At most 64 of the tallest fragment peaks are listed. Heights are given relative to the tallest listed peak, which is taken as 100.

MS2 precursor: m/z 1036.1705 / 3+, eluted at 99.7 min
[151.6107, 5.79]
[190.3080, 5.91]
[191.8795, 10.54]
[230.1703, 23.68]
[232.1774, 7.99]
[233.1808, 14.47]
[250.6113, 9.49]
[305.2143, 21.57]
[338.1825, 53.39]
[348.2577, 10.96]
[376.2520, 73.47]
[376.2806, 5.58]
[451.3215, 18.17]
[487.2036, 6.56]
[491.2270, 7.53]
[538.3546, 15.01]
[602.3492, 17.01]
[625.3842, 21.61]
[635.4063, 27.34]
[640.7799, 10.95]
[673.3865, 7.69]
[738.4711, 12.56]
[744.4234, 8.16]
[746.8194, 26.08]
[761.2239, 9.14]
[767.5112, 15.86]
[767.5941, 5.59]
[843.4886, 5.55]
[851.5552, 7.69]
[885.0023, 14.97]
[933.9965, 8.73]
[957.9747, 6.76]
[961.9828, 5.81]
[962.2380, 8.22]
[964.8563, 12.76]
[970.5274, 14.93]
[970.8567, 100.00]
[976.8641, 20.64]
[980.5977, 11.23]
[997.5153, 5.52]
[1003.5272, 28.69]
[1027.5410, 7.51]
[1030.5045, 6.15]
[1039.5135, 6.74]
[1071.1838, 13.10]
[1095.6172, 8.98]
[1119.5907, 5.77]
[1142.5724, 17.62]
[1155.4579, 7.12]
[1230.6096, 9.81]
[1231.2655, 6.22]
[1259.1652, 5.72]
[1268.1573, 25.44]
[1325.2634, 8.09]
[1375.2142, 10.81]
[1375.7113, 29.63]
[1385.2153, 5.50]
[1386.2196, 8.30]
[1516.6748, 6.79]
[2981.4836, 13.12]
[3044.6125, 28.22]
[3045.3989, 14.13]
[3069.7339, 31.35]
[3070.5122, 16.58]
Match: [TMTpro]-APEAAVS[Phospho]DDGK[TMTpro]S[Phospho]DDELLSSK[TMTpro]
Posterior probability: 0.99
Formula: C107[13C]21H213N25[15N]6O52P2
Precursor error: -2.6 ppm
Explained intensity: 32%
Bonds covered: 13 of 19
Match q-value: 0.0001
From protein: Neuron navigator 1 (Nav1, Q8CH77)
Position in protein: 191-210
Organism: Mus musculus
What each peak is:
[151.6107, 5.79] (?)
[190.3080, 5.91] (?)
[191.8795, 10.54] (?)
[230.1703, 23.68] (?)
[232.1774, 7.99] (?)
[233.1808, 14.47] (?)
[250.6113, 9.49] (?)
[305.2143, 21.57] (cleaved tag)
[338.1825, 53.39] (?)
[348.2577, 10.96] (a1)
[376.2520, 73.47] (b1)
[376.2806, 5.58] (?)
[451.3215, 18.17] (y1)
[487.2036, 6.56] (?)
[491.2270, 7.53] (?)
[538.3546, 15.01] (y2)
[602.3492, 17.01] (b3)
[625.3842, 21.61] (y3)
[635.4063, 27.34] (?)
[640.7799, 10.95] (?)
[673.3865, 7.69] (b4)
[738.4711, 12.56] (y4)
[744.4234, 8.16] (b5)
[746.8194, 26.08] (?)
[761.2239, 9.14] (?)
[767.5112, 15.86] (?)
[767.5941, 5.59] (?)
[843.4886, 5.55] (b6)
[851.5552, 7.69] (y5)
[885.0023, 14.97] (y11-H3PO4++)
[933.9965, 8.73] (y11++)
[957.9747, 6.76] (?)
[961.9828, 5.81] (?)
[962.2380, 8.22] (?)
[964.8563, 12.76] (?)
[970.5274, 14.93] (?)
[970.8567, 100.00] (?)
[976.8641, 20.64] (?)
[980.5977, 11.23] (y6)
[997.5153, 5.52] (?)
[1003.5272, 28.69] (prec-H3PO4+++)
[1027.5410, 7.51] (b8-H3PO4)
[1030.5045, 6.15] (prec-NH3+++)
[1039.5135, 6.74] (?)
[1071.1838, 13.10] (?)
[1095.6172, 8.98] (y7)
[1119.5907, 5.77] (?)
[1142.5724, 17.62] (b9-H3PO4)
[1155.4579, 7.12] (?)
[1230.6096, 9.81] (?)
[1231.2655, 6.22] (?)
[1259.1652, 5.72] (?)
[1268.1573, 25.44] (?)
[1325.2634, 8.09] (?)
[1375.2142, 10.81] (?)
[1375.7113, 29.63] (?)
[1385.2153, 5.50] (?)
[1386.2196, 8.30] (?)
[1516.6748, 6.79] (?)
[2981.4836, 13.12] (?)
[3044.6125, 28.22] (?)
[3045.3989, 14.13] (?)
[3069.7339, 31.35] (?)
[3070.5122, 16.58] (?)

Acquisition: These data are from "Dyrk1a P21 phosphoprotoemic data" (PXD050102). Material from Mus musculus was analysed. Sample conditions: material: whole brain; time: postnatal day 21; extract: phosphopeptide immunoaffinity enrichment. Protease: trypsin. MS instrument: Orbitrap Fusion | fragmentation: HCD.